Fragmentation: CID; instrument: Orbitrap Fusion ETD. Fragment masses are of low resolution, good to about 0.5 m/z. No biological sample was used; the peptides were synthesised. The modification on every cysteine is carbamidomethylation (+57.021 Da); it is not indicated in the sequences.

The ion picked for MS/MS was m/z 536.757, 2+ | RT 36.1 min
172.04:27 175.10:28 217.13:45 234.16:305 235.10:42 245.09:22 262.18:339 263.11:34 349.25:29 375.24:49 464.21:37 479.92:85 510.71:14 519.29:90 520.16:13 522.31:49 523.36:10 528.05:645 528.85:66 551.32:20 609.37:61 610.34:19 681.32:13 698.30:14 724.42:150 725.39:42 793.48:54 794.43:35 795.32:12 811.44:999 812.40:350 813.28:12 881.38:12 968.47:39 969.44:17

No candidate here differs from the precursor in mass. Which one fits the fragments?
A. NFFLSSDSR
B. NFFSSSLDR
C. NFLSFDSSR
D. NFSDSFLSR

Answer: D
b and y ions that find a matching peak: 8 for A, 4 for B, 10 for C and 12 for D.

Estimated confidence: 99%
Peak annotations:
175.10 → y1
234.16 → a2
245.09 → b2-NH3
262.18 → y2 or b2
349.25 → b3
375.24 → y3
464.21 → b4
479.92 → y8++
522.31 → y4
523.36 → y4 isotope
528.05 → p-H2O++
551.32 → b5
609.37 → y5
610.34 → y5 isotope
681.32 → b6-NH3
698.30 → b6
724.42 → y6
725.39 → y6 isotope
811.44 → y7
812.40 → y7 isotope
881.38 → b8-NH3